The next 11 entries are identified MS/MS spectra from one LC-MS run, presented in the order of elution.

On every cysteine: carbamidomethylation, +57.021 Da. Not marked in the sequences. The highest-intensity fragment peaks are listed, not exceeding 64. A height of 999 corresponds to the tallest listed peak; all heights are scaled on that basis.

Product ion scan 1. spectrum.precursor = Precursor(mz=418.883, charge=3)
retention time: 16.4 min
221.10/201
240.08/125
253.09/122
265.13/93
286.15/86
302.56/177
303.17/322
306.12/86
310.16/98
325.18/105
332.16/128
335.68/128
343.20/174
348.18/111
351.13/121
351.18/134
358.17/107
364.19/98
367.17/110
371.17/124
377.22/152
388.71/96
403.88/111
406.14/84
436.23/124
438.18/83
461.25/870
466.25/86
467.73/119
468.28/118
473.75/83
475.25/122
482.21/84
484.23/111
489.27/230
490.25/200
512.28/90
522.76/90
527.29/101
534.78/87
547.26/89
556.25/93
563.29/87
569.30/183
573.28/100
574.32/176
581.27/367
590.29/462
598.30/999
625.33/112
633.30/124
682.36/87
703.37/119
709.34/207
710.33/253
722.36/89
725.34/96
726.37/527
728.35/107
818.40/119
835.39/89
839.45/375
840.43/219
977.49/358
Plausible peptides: {"WTQLQHGQTR": "99%"}
Calculated mass: 1253.6265 Da
Order taken from the database: T2-Q3, G7-Q8, T9-R10
Marked peaks: 598.30 [y_5], 461.25 [y_4], 726.37 [y_6], 839.45 [y_7], 581.27 [y_5-17], 709.34 [y_6-17], 490.25 [b_8^2], 343.20 [internal TQL], 436.23 [internal LQHG], 475.25 [y_8-18^2], 534.78 [y_9^2]

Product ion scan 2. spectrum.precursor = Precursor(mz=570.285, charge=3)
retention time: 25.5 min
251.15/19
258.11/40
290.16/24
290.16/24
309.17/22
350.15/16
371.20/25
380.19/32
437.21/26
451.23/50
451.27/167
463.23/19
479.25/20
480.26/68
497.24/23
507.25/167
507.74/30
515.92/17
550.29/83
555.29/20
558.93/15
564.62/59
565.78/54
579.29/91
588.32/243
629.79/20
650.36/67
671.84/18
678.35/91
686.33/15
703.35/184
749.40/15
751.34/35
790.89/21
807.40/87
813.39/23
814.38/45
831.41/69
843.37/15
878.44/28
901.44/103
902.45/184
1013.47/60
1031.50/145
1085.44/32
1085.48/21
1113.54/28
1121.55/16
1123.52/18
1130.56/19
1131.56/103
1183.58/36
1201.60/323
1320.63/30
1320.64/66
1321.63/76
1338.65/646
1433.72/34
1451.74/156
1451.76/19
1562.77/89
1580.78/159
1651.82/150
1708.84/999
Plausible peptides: {"GAELHAVEAQDHYLR": "99%"}
Calculated mass: 1707.8329 Da
Order taken from the database: Y13-R15
Marked peaks: 1708.84 [p], 1338.65 [y_11], 1201.60 [y_10], 588.32 [y_4], 902.45 [y_7], 703.35 [y_5], 451.27 [y_3], 507.25 [y_8-18^2], 1580.78 [y_13], 1451.74 [y_12], 1651.82 [y_14], 1031.50 [y_8], 678.35 [b_7], 579.29 [b_6], 1562.77 [y_13-18], 807.40 [b_8], 1321.63 [y_11-17], 831.41 [y_6], 650.36 [a_7], 1320.64 [y_11-18], 1013.47 [y_8-18], 564.62 [p-17^3], 565.78 [y_9^2], 451.23 [internal AELH], 814.38 [y_6-17], 258.11 [b_3], 1183.58 [y_10-18], 1433.72 [y_12-18], 380.19 [internal ELH], 507.74 [y_8-17^2], 1113.54 [y_9-17], 878.44 [b_9], 437.21 [internal HAVE], 371.20 [b_4], 813.39 [y_6-18], 790.89 [y_13^2], 629.79 [b_12^2], 251.15 [internal LH], 1130.56 [y_9], 686.33 [y_5-17]

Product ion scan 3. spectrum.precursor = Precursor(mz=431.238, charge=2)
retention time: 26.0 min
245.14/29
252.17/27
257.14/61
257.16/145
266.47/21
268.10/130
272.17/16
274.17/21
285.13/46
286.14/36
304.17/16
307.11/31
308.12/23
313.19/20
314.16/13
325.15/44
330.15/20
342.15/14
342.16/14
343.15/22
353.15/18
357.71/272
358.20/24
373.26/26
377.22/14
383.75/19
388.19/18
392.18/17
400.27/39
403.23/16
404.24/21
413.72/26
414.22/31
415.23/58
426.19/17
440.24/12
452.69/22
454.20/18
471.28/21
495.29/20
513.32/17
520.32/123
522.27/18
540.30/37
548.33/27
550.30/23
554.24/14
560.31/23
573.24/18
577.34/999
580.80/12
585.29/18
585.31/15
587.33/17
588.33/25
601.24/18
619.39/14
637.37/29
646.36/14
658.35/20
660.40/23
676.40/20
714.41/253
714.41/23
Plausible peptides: {"FHGFVVR": "95%"}
Calculated mass: 860.4657 Da
Order taken from the database: V5-R7
Marked peaks: 577.34 [y_5], 357.71 [y_6^2], 714.41 [y_6], 257.16 [y_2-17], 520.32 [y_4], 257.14 [a_2], 285.13 [b_2], 373.26 [y_3], 560.31 [y_5-17], 304.17 [internal GFV], 342.16 [b_3], 314.16 [a_3]

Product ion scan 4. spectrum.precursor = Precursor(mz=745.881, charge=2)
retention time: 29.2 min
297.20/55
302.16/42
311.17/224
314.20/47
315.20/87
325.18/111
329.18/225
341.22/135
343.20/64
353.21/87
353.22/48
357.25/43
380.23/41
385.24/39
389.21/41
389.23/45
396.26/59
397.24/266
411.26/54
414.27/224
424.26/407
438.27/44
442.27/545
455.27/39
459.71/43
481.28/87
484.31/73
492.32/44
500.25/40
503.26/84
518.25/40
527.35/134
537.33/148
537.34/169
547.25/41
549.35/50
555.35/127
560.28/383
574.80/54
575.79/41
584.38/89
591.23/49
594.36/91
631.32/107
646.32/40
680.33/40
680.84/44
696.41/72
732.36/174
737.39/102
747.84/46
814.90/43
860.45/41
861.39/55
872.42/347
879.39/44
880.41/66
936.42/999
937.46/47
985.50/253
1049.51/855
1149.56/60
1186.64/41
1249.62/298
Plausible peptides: {"LGATVIGM(ox)TAGNVDR": "99%"}
Calculated mass: 1489.7559 Da
Order taken from the database: L1-A3, V13-R15
Marked peaks: 936.42 [y_9], 1049.51 [y_10], 442.27 [b_5], 424.26 [b_5-18], 560.28 [y_5], 872.42 [y_9-64], 1249.62 [y_12], 985.50 [y_10-64], 414.27 [a_5], 732.36 [y_7], 537.34 [b_6-18], 527.35 [a_6], 555.35 [b_6], 325.18 [b_4-18], 631.32 [y_6], 594.36 [b_7-18], 315.20 [a_4], 503.26 [y_4], 343.20 [b_4], 861.39 [y_8-18], 574.80 [y_11^2], 680.84 [y_14-17^2], 879.39 [y_8], 459.71 [y_9-18^2], 860.45 [b_9], 389.21 [y_3], 680.33 [y_14-18^2], 385.24 [internal ATVI]

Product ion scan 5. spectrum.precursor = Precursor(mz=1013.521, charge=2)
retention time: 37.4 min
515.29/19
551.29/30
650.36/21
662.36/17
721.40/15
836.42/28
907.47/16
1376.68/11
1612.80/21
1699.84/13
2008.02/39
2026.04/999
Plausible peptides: {"AALASHVADALSGAEFPAATR": "90%"}
Calculated mass: 2025.0280 Da
Order taken from the database: A1-A4, L11-E15, P17-R21
Marked peaks: 2026.04 [p], 551.29 [b_6], 836.42 [b_9], 650.36 [b_7], 1612.80 [y_16], 515.29 [y_5], 662.36 [y_6], 907.47 [b_10], 721.40 [b_8], 1699.84 [y_17], 1376.68 [y_14]

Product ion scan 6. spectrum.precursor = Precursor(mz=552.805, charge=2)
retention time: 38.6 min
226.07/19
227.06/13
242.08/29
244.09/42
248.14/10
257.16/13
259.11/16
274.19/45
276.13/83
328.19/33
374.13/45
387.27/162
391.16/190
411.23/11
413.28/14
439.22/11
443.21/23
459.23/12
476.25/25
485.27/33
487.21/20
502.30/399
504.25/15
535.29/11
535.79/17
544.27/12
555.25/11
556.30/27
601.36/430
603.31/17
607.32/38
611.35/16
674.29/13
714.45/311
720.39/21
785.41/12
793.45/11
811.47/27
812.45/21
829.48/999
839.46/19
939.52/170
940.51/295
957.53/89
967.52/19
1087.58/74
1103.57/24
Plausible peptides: {"FQDLVDIVR": "99%"}
Calculated mass: 1103.5975 Da
Order taken from the database: V8-R9
Marked peaks: 829.48 [y_7], 601.36 [y_5], 502.30 [y_4], 714.45 [y_6], 940.51 [y_8-17], 391.16 [b_3], 939.52 [y_8-18], 387.27 [y_3], 957.53 [y_8], 276.13 [b_2], 274.19 [y_2], 374.13 [b_3-17], 244.09 [internal QD], 485.27 [y_4-17], 328.19 [internal DLV], 811.47 [y_7-18], 476.25 [a_4], 443.21 [internal DLVD], 812.45 [y_7-17], 487.21 [b_4-17], 603.31 [b_5], 259.11 [b_2-17], 504.25 [b_4], 257.16 [y_2-17], 248.14 [a_2]

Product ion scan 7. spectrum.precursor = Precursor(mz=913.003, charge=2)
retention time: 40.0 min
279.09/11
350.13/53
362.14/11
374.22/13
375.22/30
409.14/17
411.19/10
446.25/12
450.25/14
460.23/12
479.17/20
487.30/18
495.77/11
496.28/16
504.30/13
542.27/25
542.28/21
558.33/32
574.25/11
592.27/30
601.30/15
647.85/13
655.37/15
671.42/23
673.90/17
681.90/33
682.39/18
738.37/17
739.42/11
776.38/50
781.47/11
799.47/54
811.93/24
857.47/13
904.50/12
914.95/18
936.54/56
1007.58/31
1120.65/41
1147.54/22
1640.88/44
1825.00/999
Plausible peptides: {"LAYDELLAHQLALAQR": "99%"}
Calculated mass: 1823.9894 Da
Order taken from the database: L1-A2, A14-R16
Marked peaks: 1825.00 [p], 936.54 [y_8], 799.47 [y_7], 350.13 [internal AYD], 1640.88 [y_14], 1120.65 [y_10], 681.90 [y_12^2], 558.33 [y_5], 1007.58 [y_9], 592.27 [b_5], 811.93 [y_14-18^2], 671.42 [y_6], 487.30 [y_4], 504.30 [y_9^2], 374.22 [y_3], 904.50 [p-17^2], 495.77 [y_9-17^2], 739.42 [y_13^2], 574.25 [b_5-18]

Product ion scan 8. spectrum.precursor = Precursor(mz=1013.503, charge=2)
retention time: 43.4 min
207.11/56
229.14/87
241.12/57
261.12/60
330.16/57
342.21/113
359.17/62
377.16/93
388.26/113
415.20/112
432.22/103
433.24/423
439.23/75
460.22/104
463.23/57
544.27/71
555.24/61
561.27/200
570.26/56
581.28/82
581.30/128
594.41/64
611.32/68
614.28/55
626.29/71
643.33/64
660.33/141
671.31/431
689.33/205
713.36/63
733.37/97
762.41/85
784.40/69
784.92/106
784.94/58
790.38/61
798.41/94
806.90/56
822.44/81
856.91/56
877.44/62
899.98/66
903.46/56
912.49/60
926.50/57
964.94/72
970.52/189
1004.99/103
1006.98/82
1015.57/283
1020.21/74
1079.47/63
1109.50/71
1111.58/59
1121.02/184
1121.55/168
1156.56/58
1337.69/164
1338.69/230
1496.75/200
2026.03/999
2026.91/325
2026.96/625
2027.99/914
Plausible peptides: {"TTAWTQPEAAFAGLAATYR": "90%"}
Calculated mass: 2024.9956 Da
Order taken from the database: T1-W4, P7-E8, A9-F11, A12-L14, T17-R19
Marked peaks: 671.31 [b_6-18], 689.33 [b_6], 561.27 [b_5], 1337.69 [y_13], 660.33 [y_13-18^2], 581.30 [y_5], 460.22 [b_4], 432.22 [a_4], 1004.99 [p-17^2], 733.37 [y_14^2], 822.44 [y_8], 439.23 [y_3], 1111.58 [y_11], 903.46 [y_17-18^2]

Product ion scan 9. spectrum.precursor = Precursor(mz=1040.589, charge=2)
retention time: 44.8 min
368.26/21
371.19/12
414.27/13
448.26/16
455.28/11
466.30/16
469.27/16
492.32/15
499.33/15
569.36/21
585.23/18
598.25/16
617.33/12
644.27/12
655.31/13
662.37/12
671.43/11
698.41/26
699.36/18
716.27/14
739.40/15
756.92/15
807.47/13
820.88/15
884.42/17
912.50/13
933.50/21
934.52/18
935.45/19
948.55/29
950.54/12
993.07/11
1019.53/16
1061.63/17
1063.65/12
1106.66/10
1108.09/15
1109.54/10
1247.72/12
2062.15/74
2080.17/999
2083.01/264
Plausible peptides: {"VITALAEHLLSTGLSQASLR": "90%"}
Calculated mass: 2079.1688 Da
Order taken from the database: V1-I2, T3-A6, H8-L9, S11-R20
Marked peaks: 2080.17 [p], 948.55 [b_9], 698.41 [b_7], 569.36 [b_6], 934.52 [y_18^2], 1061.63 [b_10], 1019.53 [y_10]

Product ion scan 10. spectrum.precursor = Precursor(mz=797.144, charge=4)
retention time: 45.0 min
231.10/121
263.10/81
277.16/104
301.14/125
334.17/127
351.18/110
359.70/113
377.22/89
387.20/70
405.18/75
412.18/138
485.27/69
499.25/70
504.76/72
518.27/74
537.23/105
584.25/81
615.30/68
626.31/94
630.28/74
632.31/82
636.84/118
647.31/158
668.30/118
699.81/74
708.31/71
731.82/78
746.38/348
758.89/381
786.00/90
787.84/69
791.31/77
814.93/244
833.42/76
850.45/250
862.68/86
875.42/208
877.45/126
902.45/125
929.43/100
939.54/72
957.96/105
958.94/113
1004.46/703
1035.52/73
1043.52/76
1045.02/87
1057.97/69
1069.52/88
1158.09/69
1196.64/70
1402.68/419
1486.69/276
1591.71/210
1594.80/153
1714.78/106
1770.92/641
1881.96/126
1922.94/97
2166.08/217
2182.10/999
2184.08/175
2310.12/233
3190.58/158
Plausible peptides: {"KFEQNVEEPADQAALLGLYGHLEDELEK": "90%"}
Calculated mass: 3184.5564 Da
Order taken from the database: K1-N5, P9-Q12, G17-Y19, G20-D24, E25-K28
Marked peaks: 2182.10 [y_20], 1004.46 [b_8], 1770.92 [y_16], 1402.68 [y_12], 746.38 [b_6], 1486.69 [b_13], 850.45 [y_15^2], 814.93 [y_14^2], 875.42 [b_7], 647.31 [b_5], 412.18 [internal PADQ], 877.45 [y_16-17^2], 1881.96 [y_17-17], 277.16 [internal LY], 377.22 [a_3], 1069.52 [y_9], 518.27 [y_4], 630.28 [b_5-17], 699.81 [b_12-17^2], 708.31 [b_12^2], 387.20 [b_3-18], 615.30 [y_5-18]

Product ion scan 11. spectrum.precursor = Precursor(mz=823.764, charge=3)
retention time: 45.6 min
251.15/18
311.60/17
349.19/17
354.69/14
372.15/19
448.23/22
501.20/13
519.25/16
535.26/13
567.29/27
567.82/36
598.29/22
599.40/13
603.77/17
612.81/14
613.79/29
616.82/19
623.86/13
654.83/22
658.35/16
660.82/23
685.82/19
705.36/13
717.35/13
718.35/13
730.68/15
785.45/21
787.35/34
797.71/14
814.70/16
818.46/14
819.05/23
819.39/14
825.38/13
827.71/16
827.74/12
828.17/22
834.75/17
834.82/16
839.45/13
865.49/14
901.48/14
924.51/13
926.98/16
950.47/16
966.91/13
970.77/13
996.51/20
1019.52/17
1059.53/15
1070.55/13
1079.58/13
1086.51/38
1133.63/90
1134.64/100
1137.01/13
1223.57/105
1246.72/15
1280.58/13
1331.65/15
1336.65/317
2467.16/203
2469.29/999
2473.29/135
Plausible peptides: {"WLKEDDDLAHIPVVAVTAFAMK": "90%"}
Calculated mass: 2468.2774 Da
Order taken from the database: W1-D6, D7-A9, V13-V16, A18-F19, A20-K22
Marked peaks: 2469.29 [p], 1336.65 [b_11], 1223.57 [b_10], 1134.64 [y_11 isotope], 1133.63 [y_11], 1086.51 [b_9], 787.35 [b_6], 567.29 [y_5], 349.19 [y_3], 603.77 [b_10-17^2], 1246.72 [y_12], 901.48 [b_16^2], 623.86 [y_12^2], 717.35 [b_12^2], 535.26 [b_9-17^2]

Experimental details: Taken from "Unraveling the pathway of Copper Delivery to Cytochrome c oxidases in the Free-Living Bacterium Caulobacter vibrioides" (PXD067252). Biological source: Caulobacter vibrioides NA1000. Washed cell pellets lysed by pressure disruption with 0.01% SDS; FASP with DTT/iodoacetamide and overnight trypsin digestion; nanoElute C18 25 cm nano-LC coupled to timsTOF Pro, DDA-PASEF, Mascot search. Recorded for this sample: strain: NA1000; material: whole cells. Proteolytic enzyme: trypsin. Measured on timsTOF Pro.